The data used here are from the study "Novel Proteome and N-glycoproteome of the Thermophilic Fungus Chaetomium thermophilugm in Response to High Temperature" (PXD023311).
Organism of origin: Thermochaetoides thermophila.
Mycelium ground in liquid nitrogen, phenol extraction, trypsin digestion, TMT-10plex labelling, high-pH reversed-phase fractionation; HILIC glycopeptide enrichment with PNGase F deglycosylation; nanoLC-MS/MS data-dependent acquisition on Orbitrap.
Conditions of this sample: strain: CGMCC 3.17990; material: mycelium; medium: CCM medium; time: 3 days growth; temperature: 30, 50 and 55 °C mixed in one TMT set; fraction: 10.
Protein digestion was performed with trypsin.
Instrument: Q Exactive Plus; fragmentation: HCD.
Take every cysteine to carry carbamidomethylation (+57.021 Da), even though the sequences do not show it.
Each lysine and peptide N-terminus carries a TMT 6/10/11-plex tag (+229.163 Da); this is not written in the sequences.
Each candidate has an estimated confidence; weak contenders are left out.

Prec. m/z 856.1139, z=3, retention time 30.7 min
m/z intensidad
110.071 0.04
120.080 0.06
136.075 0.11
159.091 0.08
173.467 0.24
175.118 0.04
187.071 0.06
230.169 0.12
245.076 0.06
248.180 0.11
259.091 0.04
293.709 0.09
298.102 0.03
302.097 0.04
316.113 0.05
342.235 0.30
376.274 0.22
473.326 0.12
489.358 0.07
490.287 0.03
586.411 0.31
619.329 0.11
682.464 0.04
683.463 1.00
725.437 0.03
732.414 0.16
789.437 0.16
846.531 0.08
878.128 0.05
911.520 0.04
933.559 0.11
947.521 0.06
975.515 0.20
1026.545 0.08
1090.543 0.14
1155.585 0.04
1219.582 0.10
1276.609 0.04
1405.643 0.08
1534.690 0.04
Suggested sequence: M[+15.9949]IELGWDEGEEVSYPPIK
Reliability: 90%
Next best: none in contention
Formula: C111[13C]8H182N22[15N]2O36S
Calculated mass: 2565.3078 Da
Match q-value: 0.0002
Protein: Isopenicillin N synthase-like Fe(2+) 2OG dioxygenase domain-containing protein (CTHT_0021570, G0S3K4)
Protein's organism: Chaetomium thermophilum
Measured neutral mass: 2565.320 Da
Order not fixed by the main ion series: M1-I2
Explained peaks: y1 at 376.274; y2 at 489.358; y3 at 586.411; y3^2 at 293.709; y4 at 683.463; y4^2 at 342.235; y5 at 846.531; y6 at 933.559; b2 at 490.287; b3 at 619.329; b4 at 732.414; b5 at 789.437; b6 at 975.515; b7 at 1090.543; b8 at 1219.582; b9 at 1276.609; b10 at 1405.643; b11 at 1534.690; b5-64 at 725.437; b6-64 at 911.520; b7-64 at 1026.545; b8-64 at 1155.585; a6 at 947.521; int EG at 187.071; int DE at 245.076; int EE at 259.091; int EGE-18 at 298.102; int DEG at 302.097; int EGE at 316.113; immonium Y at 136.075; immonium W at 159.091; whole tag at 230.169